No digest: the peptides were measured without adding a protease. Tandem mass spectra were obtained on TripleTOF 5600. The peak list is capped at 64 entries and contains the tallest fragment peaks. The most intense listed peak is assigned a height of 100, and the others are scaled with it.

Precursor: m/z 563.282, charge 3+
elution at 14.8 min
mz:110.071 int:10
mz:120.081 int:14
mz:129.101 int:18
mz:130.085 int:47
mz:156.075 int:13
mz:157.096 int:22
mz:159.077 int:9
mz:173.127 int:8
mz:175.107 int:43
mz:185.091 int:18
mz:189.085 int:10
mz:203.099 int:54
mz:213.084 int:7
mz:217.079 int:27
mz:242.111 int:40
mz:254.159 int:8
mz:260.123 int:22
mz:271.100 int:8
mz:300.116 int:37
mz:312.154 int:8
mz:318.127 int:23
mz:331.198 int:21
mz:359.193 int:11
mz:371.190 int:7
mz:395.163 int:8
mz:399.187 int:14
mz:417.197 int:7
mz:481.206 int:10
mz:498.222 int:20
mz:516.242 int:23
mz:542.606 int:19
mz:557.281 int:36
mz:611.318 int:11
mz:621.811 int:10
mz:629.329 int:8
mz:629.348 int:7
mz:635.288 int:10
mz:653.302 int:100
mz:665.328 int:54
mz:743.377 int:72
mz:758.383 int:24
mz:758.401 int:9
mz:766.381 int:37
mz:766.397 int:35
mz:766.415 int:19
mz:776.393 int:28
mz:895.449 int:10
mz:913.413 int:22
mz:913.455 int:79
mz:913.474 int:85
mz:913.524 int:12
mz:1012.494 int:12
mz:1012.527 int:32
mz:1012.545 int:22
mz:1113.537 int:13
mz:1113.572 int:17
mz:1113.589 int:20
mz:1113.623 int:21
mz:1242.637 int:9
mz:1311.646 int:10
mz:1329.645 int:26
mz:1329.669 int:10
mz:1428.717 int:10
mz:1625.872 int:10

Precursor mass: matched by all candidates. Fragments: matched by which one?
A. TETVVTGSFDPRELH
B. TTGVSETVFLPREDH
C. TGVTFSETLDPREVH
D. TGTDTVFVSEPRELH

It's B: TTGVSETVFLPREDH. Series b and y, matched ions: 4 for A, 17 for B, 5 for C and 6 for D.

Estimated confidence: confident, 99%
Fragment ions: 156.075 y1 | 271.100 y2 | 653.302 y5 | 766.381 y6 | 913.455 y7 | 1012.527 y8 | 1113.572 y9 | 557.281 y9++ | 1242.637 y10 | 621.811 y10++ | 1329.645 y11 | 665.328 y11++ | 1428.717 y12 | 743.377 y13++ | 203.099 b2 | 260.123 b3 | 359.193 b4 | 635.288 y5-H2O | 895.449 y7-H2O | 1311.646 y11-H2O | 185.091 b2-H2O | 242.111 b3-H2O | 758.383 b14-NH3++ | 175.107 a2 | 331.198 a4 | 129.101 int(GV-CO) | 157.096 int(GV) | 159.077 int(TG) | 189.085 int(SE-CO) | 217.079 int(SE) | 254.159 int(PR) | 300.116 int(SET-H2O) | 318.127 int(SET) | 417.197 int(VSET) | 110.071 immonium H | 120.081 immonium F